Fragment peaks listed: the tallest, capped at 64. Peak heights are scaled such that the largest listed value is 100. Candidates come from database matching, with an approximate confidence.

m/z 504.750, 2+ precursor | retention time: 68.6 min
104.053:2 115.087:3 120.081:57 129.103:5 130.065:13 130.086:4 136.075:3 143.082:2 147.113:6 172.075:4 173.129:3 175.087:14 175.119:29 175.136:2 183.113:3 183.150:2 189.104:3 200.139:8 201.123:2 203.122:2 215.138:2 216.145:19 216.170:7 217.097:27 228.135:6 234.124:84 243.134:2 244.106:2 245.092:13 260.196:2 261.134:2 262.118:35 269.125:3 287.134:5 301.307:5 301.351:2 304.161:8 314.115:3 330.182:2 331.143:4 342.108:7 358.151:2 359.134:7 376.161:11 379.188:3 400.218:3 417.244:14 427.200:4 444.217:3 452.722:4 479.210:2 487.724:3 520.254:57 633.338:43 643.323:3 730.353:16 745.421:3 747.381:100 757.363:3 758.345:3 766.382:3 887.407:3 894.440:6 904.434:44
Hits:
1. NFNICLER | 0.99
Molecular formula: C43H69N13O13S; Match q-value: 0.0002; From protein: Rabphilin-3A (Rph3a, P47708); Precursor neutral mass: 1007.485 Da
Marked peaks:
m/z 120.08: imm. F
m/z 175.12: y1
m/z 200.14: NI-CO internal
m/z 215.14: LE-CO internal
m/z 228.14: NI internal
m/z 234.12: a2
m/z 243.13: LE internal
m/z 244.11: b2-H2O
m/z 245.09: b2-NH3
m/z 262.12: b2
m/z 287.13: y2-NH3
m/z 304.16: y2
m/z 330.18: ICL internal
m/z 331.14: NIC internal
m/z 358.15: b3-H2O
m/z 359.13: b3-NH3
m/z 376.16: b3
m/z 400.22: y3-NH3
m/z 417.24: y3
m/z 520.25: y4
m/z 633.34: y5
m/z 730.35: y6-NH3
m/z 747.38: y6

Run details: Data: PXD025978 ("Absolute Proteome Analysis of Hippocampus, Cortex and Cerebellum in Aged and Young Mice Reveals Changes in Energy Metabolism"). The origin of the sample is Mus musculus. Sample conditions: strain: C57BL/10J; extract: SDS lysate, MED FASP LysC and trypsin digest. The digest was prepared with trypsin. For these measurements the instrument was Q Exactive HF and fragmentation was done by HCD.